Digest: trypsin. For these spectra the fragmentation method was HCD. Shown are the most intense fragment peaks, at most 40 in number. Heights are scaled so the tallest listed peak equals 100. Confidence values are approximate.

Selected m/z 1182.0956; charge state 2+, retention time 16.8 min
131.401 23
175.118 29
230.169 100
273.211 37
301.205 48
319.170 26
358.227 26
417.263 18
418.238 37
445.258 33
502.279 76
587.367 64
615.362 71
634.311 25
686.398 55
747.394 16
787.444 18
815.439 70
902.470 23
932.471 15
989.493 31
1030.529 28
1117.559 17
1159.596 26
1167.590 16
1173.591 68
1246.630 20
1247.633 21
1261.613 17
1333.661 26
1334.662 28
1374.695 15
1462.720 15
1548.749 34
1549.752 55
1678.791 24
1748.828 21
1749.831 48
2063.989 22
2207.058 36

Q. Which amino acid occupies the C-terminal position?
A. Arginine, symbol R.

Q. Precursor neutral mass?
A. Neutral mass = 2 × (m/z − 1.00728) = 2362.177 Da.

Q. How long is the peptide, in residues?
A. Length: 23 residues.

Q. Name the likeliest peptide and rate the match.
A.
  (+229.16)-AGSGIAESQSSGLGGQLSEVSGR - 0.99

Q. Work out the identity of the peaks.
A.
175.118 → y1
230.169 → intact tag
273.211 → a1
301.205 → b1
319.170 → y3
358.227 → b2
417.263 → a3
418.238 → y4
445.258 → b3
502.279 → b4
587.367 → a5
615.362 → b5
634.311 → y6
686.398 → b6
747.394 → y7
787.444 → a7
815.439 → b7
902.470 → b8
932.471 → y9
989.493 → y10
1030.529 → b9
1117.559 → b10
1159.596 → y12
1173.591 → parent-NH3 2+
1246.630 → y13
1247.633 → y13 M+1
1261.613 → b12
1333.661 → y14
1334.662 → y14 M+1
1374.695 → b13
1548.749 → y16
1549.752 → y16 M+1
1748.828 → y18

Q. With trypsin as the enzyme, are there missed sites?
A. None.

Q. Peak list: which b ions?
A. b1, b2, b3, b4, b5, b6, b7, b8, b9, b10, b12 and b13.

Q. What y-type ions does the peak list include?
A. y1, y3, y4, y6, y7, y9, y10, y12, y13, y14, y16 and y18.